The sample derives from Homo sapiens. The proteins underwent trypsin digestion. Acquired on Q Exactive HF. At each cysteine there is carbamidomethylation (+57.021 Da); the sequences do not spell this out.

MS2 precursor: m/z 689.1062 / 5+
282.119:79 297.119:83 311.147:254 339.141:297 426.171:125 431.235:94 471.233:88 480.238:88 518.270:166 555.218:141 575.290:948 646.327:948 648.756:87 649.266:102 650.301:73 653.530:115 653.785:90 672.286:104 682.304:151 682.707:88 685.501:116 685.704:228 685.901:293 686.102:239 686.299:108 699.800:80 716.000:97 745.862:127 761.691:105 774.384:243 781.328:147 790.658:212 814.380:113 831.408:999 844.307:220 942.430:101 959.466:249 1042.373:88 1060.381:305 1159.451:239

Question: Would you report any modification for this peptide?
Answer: No, nothing to report.

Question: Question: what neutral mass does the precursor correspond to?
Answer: Computed: 3440.495 Da. Method: (m/z − 1.00728) × 5.

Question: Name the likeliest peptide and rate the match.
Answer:
* GSGHSESSDSEVHSWGSHTHSGHIQGQAGSQQR, 99%

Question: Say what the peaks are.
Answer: [(431.235, "y3"), (518.270, "y4"), (575.290, "y5"), (646.327, "y6"), (774.384, "y7"), (831.408, "y8"), (959.466, "y9"), (480.238, "y9^2"), (745.862, "y14^2"), (716.000, "y20^3"), (761.691, "y21^3"), (339.141, "b4"), (426.171, "b5"), (555.218, "b6"), (844.307, "b9"), (1060.381, "b11"), (1159.451, "b12"), (648.756, "b13^2"), (790.658, "b23^3"), (814.380, "y8-NH3"), (942.430, "y9-NH3"), (471.233, "y9-H2O^2"), (1042.373, "b11-H2O"), (311.147, "a4"), (685.501, "prec-H2O^5"), (685.704, "prec-NH3^5"), (282.119, "int(SGH)"), (685.901, "prec-NH3^5+i"), (686.102, "prec-NH3^5+2i"), (686.299, "prec-NH3^5+3i")]

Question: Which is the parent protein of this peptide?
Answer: Filaggrin-2 (FLG2, Q5D862), residues 2252 to 2284.